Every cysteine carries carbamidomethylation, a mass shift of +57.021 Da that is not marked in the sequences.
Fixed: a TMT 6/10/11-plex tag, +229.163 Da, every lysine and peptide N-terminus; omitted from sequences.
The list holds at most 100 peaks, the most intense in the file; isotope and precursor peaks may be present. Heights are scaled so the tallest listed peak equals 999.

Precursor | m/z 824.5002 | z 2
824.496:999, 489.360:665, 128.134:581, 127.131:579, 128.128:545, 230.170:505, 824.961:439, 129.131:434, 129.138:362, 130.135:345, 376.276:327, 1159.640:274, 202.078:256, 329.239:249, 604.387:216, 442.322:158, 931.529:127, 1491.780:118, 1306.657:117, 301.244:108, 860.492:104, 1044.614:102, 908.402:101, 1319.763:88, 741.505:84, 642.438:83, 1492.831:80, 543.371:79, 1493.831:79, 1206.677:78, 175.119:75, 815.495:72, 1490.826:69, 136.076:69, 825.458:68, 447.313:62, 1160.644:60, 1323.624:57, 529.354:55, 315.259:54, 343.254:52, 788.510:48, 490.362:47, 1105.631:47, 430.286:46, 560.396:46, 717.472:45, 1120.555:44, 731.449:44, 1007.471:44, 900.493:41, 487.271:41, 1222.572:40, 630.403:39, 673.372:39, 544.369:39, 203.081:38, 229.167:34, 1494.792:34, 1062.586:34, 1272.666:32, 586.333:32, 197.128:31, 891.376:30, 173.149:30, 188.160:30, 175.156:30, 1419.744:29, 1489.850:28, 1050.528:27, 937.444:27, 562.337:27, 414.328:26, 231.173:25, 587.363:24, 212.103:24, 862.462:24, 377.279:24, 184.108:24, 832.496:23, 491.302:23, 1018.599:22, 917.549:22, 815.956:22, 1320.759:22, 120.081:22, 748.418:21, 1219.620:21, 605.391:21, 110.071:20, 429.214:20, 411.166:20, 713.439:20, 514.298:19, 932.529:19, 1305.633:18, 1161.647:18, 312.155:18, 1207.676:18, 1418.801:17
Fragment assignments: y1 +K 376.276, y2 +L 489.360, y3 +N(+0.98) 604.387, y4 +L 717.472, y5 +A 788.510, y6 +E 917.549, y7 +T 1018.599, y8 +S 1105.631, y9 +T 1206.677, y10 +I 1319.763, b1 +V 329.239, b2 +I 442.322, b3 +T 543.371, b4 +S 630.403, b5 +T 731.449, b6 +E 860.492, b7 +A 931.529, b8 +L 1044.614, b9 +N(+0.98) 1159.640, y3-NH3 587.363, b5-H2O 713.439, a1 301.244, a2 414.328, a6 832.496, prec-H2O^2 815.495, prec^2 824.496, tag ion 230.170, tag reporter 127.131, tag reporter 128.128, tag reporter 128.134, tag reporter 129.131, tag reporter 129.138, tag reporter 130.135, tag ion isotope 231.173, y1 isotope 377.279, y2 isotope 490.362, b3 isotope 544.369, y3 isotope 605.391, b7 isotope 932.529, b9 isotope 1160.644, b9 2nd isotope 1161.647, y9 isotope 1207.676, y10 isotope 1320.759
First choice: VITSTEALN(+0.98)LK
Match confidence: 0.99
Modified residues: deamidation on N9
Monoisotopic mass: 1646.9860 Da
Precursor error: -0.1 ppm
Share of listed intensity explained: 71%
Cleavages seen: 10 of 10
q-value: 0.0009
Neutral mass: 1646.986 Da
Residues whose order the peaks leave open: none

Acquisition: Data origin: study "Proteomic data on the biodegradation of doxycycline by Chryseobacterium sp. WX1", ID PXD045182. Species: Chryseobacterium sp. P567. Sample conditions: strain: WX1; material: cells; time: 24 h; medium: doxycycline degradation medium. Peptides were produced with trypsin as the protease. Precursors were fragmented using HCD; instrument: Orbitrap Exploris 480.